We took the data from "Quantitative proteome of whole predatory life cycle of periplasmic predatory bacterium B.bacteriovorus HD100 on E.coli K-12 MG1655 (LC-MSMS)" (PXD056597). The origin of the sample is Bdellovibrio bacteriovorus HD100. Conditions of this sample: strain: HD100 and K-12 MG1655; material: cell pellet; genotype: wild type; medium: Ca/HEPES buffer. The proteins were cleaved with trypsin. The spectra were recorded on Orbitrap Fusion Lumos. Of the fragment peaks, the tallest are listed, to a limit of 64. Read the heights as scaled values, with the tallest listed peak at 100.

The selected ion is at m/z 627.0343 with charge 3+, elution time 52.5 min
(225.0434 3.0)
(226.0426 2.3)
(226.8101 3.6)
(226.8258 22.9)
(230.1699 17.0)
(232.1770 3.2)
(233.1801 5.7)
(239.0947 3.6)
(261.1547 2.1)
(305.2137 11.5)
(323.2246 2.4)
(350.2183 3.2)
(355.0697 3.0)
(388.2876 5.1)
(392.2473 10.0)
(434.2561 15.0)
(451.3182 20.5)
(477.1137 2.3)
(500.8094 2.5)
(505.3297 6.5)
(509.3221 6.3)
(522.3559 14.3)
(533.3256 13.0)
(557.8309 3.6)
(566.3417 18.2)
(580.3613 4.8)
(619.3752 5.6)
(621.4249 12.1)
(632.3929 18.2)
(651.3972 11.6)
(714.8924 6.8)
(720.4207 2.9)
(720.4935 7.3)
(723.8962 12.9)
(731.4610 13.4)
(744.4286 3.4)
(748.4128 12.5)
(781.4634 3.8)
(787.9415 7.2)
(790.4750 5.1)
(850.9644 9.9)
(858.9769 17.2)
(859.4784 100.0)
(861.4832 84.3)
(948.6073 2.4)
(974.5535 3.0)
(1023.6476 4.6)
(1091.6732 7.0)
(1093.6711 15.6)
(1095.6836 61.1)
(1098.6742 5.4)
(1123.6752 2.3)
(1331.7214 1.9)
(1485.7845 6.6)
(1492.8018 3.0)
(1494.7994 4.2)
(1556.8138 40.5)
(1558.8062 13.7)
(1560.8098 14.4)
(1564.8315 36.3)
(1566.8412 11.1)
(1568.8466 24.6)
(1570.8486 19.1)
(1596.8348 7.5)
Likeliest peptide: (+304.21)-SINENPLRAEK(+304.21) (prob. 90%)
Chemical formula: C69[13C]14H141N19[15N]4O25 | Precursor error: -0.5 ppm | Share of listed intensity explained: 16% | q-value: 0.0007 | Protein: Lysine--tRNA ligase (lysS, Q6MKP9) | Stretches of unproven order: P6-R8
Assigned peaks:
(225.0434 3.0) (none)
(226.0426 2.3) (none)
(226.8101 3.6) (none)
(226.8258 22.9) (none)
(230.1699 17.0) (none)
(232.1770 3.2) (none)
(233.1801 5.7) (none)
(239.0947 3.6) (none)
(261.1547 2.1) (none)
(305.2137 11.5) (tag ion)
(323.2246 2.4) (none)
(350.2183 3.2) (none)
(355.0697 3.0) (none)
(388.2876 5.1) (none)
(392.2473 10.0) (b1+)
(434.2561 15.0) (none)
(451.3182 20.5) (y1+)
(477.1137 2.3) (none)
(500.8094 2.5) (y6-NH3++)
(505.3297 6.5) (b2+)
(509.3221 6.3) (y6++)
(522.3559 14.3) (none)
(533.3256 13.0) (none)
(557.8309 3.6) (y7-NH3++)
(566.3417 18.2) (y7++)
(580.3613 4.8) (y2+)
(619.3752 5.6) (b3+)
(621.4249 12.1) (none)
(632.3929 18.2) (none)
(651.3972 11.6) (y3+)
(714.8924 6.8) (b10++)
(720.4207 2.9) (a4+)
(720.4935 7.3) (none)
(723.8962 12.9) (none)
(731.4610 13.4) (none)
(744.4286 3.4) (y10++)
(748.4128 12.5) (b4+)
(781.4634 3.8) (none)
(787.9415 7.2) (none)
(790.4750 5.1) (y4-NH3+)
(850.9644 9.9) (none)
(858.9769 17.2) (none)
(859.4784 100.0) (none)
(861.4832 84.3) (none)
(948.6073 2.4) (none)
(974.5535 3.0) (none)
(1023.6476 4.6) (none)
(1091.6732 7.0) (none)
(1093.6711 15.6) (none)
(1095.6836 61.1) (none)
(1098.6742 5.4) (none)
(1123.6752 2.3) (none)
(1331.7214 1.9) (none)
(1485.7845 6.6) (none)
(1492.8018 3.0) (none)
(1494.7994 4.2) (none)
(1556.8138 40.5) (none)
(1558.8062 13.7) (none)
(1560.8098 14.4) (none)
(1564.8315 36.3) (none)
(1566.8412 11.1) (none)
(1568.8466 24.6) (none)
(1570.8486 19.1) (none)
(1596.8348 7.5) (none)